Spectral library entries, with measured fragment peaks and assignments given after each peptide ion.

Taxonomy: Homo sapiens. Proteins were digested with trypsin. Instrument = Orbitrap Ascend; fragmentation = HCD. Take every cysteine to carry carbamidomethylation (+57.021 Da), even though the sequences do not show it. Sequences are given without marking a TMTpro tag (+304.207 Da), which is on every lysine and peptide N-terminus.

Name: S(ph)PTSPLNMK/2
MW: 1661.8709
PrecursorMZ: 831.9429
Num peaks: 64
224.101 11
230.170 57
233.179 20
248.193 22
305.213 42 tag ion
325.186 13 internal PLN
374.235 290
388.287 15
392.246 41
451.319 114 y1
453.772 12 y5 2+
472.212 18 b1
554.325 13
572.337 19 b3-H3PO4
582.360 54 y2
641.358 23
652.302 12 b3-H2O
659.368 52 b4-H3PO4
677.377 16
695.308 15
696.403 82 y3
721.321 23
731.378 13
739.333 15 b4-H2O
751.936 11
760.940 11
773.949 90
774.440 25
782.953 999 precursor-H3PO4 2+
791.958 208
809.485 16 y4
822.935 43 precursor-H2O 2+
869.508 22 b6-H3PO4
889.513 10 y5-NH3
906.539 232 y5
975.559 13 y6-H2O
983.547 33 b7-H3PO4
993.573 68 y6
1094.615 12 y7
1114.586 25 b8-H3PO4
1132.599 14
1173.659 22 y8-H2O
1174.646 15 y8-NH3
1191.671 206 y8
1260.692 21
1314.704 19
1317.714 22
1332.724 11
1335.733 15
1385.747 15
1386.742 18
1390.756 12
1392.755 14
1402.770 42
1403.765 135
1407.771 80
1409.781 78
1410.781 97
1421.772 18
1425.774 10
1428.782 14
1501.740 20
1505.743 16
1507.747 19
Match confidence: very strong, 99%

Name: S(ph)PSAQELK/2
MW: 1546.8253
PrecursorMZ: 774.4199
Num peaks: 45
230.170 33
248.193 22
305.213 27 tag ion
374.235 227
388.287 11
392.246 25
451.320 85 y1
472.212 13 b1
564.404 61 y2
629.357 18 b4-H3PO4
638.286 13 b3-H2O
693.446 45 y3
709.323 10 b4-H2O
716.425 67
725.431 999 precursor-H3PO4 2+
734.436 194
757.416 22 b5-H3PO4
765.414 27 precursor-H2O 2+
804.477 15 y4-NH3
821.504 37 y4
886.457 39 b6-H3PO4
892.541 43 y5
979.573 16 y6
984.437 11 b6
999.542 32 b7-H3PO4
1017.554 13
1058.615 15 y7-H2O
1076.626 216 y7
1097.516 15 b7
1145.646 23
1199.660 13
1202.667 35
1220.693 16
1271.699 14
1277.715 15
1287.728 33
1288.721 99
1292.728 81
1294.736 93
1306.733 12
1312.747 14
1386.700 12
1387.698 14
1390.704 12
1392.712 13
Match confidence: very strong, 99%